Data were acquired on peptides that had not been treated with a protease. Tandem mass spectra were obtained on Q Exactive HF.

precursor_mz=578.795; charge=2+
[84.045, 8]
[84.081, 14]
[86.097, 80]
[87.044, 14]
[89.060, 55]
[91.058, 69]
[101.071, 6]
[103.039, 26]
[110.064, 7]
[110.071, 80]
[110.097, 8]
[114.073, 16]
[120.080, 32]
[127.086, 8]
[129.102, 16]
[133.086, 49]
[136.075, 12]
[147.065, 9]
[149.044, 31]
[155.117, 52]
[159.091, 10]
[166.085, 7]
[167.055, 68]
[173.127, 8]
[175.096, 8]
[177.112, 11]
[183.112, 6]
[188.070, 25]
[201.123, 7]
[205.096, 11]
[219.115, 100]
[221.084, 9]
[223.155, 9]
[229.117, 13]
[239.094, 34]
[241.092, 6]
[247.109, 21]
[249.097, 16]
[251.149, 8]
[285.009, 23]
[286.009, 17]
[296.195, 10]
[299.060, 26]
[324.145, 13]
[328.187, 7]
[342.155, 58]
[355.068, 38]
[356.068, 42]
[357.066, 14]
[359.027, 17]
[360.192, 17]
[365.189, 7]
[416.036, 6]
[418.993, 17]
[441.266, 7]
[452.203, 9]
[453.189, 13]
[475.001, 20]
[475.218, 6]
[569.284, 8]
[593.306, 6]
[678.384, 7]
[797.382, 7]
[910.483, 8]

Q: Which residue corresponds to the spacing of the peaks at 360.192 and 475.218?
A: The residue matching the gap of 115.026 is aspartate (D), residue mass 115.027.

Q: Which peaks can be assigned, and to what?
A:
  205.096 y1 +W
  342.155 y2 +H
  569.284 y4 +VQ
  797.382 y6 +DI
  910.483 y7 +L
  247.109 b2 +M(ox)V
  360.192 b3 +L
  475.218 b4 +D
  324.145 y2-H2O
  452.203 y3-H2O
  453.189 y3-NH3
  183.112 b2-CH4SO
  296.195 b3-CH4SO
  219.115 a2
  328.187 internal VLD
  365.189 internal VQH
  441.266 internal VLDI
  84.045 imm(Q-NH3)
  86.097 imm(L/I)
  101.071 imm(Q)
  110.071 imm(H)
  159.091 imm(W)

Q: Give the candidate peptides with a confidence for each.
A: M(ox)VLDIVQHW - 99%